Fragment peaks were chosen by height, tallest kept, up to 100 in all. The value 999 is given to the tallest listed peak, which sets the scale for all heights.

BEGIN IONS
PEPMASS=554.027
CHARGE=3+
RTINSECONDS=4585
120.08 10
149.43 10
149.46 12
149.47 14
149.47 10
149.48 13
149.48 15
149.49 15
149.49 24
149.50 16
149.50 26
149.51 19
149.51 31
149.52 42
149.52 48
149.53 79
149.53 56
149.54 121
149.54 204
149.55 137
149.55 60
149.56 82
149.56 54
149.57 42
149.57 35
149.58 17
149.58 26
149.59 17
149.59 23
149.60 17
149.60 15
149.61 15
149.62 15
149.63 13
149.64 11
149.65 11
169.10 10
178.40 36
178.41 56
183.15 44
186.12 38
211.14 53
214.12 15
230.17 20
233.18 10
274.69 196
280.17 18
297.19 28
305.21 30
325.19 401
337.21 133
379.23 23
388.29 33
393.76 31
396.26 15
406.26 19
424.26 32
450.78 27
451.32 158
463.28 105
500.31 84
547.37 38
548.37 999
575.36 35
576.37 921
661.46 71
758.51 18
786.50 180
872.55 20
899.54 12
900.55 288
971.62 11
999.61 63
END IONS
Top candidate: [+304.2071]-TGIPLNVLPK[+304.2071]
P(correct): 0.99
Could also be: none found
Modified residues: a TMTpro tag on the N-terminus and a TMTpro tag on K10
Share of listed intensity explained: 65%
Bond coverage: 8 of 9
Protein match: Protein LTV1 homolog (LTV1, Q96GA3)
Protein positions: 382-391
Species: Homo sapiens
Precursor neutral mass: 1659.059 Da
Stretches of unproven order: P4-L5
Annotated peaks: {"183.15": "IP-CO internal", "186.12": "NV-CO internal", "211.14": "IP internal", "214.12": "NV internal", "274.69": "y2 2+", "305.21": "cleaved tag", "325.19": "PLN internal", "406.26": "b1", "424.26": "PLNV internal", "451.32": "y1", "463.28": "b2", "548.37": "y2", "576.37": "b3", "661.46": "y3", "758.51": "a5", "786.50": "b5", "872.55": "a6", "900.55": "b6", "971.62": "a7", "999.61": "b7"}

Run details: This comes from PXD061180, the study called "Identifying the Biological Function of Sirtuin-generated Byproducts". Species sampled: Homo sapiens. Conditions of this sample: strain: HCT116; material: cell lysate; extract: soluble fraction after 48-58 °C heat gradient; multiplexed treatments: water control, O-acetyl-ADP-ribose, ADP-ribose, nicotinamide, NAD, AMP (1 mM each). Digestion was done with trypsin. MS2 spectra: HCD, acquired on Orbitrap Fusion Lumos.